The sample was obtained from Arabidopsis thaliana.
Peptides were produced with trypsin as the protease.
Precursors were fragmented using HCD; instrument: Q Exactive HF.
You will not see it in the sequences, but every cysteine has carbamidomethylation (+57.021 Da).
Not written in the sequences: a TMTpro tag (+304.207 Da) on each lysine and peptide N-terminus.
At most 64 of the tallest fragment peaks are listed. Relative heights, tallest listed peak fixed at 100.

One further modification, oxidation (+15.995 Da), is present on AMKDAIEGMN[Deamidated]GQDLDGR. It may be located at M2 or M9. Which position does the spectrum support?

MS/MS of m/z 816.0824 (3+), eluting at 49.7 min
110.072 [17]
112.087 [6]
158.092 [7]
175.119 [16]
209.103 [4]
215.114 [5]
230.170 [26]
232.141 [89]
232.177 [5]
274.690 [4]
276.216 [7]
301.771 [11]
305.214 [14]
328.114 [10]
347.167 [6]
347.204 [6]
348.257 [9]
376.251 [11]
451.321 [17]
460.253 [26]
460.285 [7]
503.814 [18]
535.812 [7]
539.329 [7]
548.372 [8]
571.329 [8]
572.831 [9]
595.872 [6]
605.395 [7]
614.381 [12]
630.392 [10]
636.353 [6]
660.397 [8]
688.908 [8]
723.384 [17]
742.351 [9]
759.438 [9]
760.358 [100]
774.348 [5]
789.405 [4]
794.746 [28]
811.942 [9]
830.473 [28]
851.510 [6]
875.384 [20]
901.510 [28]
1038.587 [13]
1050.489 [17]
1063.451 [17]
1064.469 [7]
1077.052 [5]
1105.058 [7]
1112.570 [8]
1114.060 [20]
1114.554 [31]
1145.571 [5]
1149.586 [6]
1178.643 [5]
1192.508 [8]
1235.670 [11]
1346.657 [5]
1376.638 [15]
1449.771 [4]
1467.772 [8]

Site assignment: M2 (AM[Oxidation]KDAIEGMN[Deamidated]GQDLDGR). The ion evidence from b4++ at 535.812, b5++ at 571.329 and y10 at 1063.451 matches a modified M2 and not a modification on M9.

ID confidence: confident
Labelled peaks: 112.087 (imm. R-NH3) | 158.092 (y1-NH3) | 175.119 (y1) | 215.114 (y2-NH3) | 232.141 (y2) | 305.214 (cleaved tag) | 347.167 (y3) | 348.257 (a1) | 376.251 (b1) | 460.253 (y4) | 535.812 (b4++) | 571.329 (b5++) | 742.351 (y7-H2O) | 760.358 (y7) | 794.746 (prec-CH4SO+++) | 875.384 (y8) | 1063.451 (y10)